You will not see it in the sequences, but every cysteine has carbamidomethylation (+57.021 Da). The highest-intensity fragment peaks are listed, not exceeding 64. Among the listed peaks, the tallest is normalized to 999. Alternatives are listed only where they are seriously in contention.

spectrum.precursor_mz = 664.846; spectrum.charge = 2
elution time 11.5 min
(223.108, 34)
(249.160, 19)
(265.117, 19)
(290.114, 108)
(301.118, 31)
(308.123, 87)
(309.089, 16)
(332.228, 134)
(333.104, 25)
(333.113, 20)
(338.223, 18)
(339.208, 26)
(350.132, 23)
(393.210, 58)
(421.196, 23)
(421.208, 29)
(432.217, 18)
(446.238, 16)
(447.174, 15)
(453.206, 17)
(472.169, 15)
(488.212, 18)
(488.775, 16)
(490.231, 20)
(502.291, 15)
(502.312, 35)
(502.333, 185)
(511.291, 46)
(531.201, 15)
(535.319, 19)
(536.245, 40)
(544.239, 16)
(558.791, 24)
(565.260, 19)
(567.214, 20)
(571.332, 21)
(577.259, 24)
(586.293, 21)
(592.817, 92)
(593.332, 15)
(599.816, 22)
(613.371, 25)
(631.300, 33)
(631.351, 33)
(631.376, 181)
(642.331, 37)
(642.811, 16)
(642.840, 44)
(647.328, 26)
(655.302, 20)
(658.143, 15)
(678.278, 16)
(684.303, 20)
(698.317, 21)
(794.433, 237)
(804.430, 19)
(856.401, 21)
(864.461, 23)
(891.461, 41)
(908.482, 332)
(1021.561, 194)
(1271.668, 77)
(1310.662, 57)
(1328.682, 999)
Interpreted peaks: 393.210 = a4; 421.208 = b4; 446.238 = y7-17^2; 536.245 = b5; 631.300 = b6-18; 891.461 = y7-17; 908.482 = y7; 1328.682 = parent
Possible peptides:
#1 SVFSDLSLWFK, probability 60%

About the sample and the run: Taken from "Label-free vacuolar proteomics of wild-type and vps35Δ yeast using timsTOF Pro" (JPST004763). Organism(s): Saccharomyces cerevisiae. Vacuoles were isolated from wild-type and vps35 deletion Saccharomyces cerevisiae grown to stationary phase and analysed by label-free proteomics. The aim was to identify retromer cargoes that accumulate in vacuoles when the retromer subunit Vps35 is missing. Recorded for this sample: strain: BY4741; material: isolated vacuoles; genotype: vps35 deletion; time: stationary phase. Enzyme: trypsin. The instrument in this experiment was timsTOF Pro.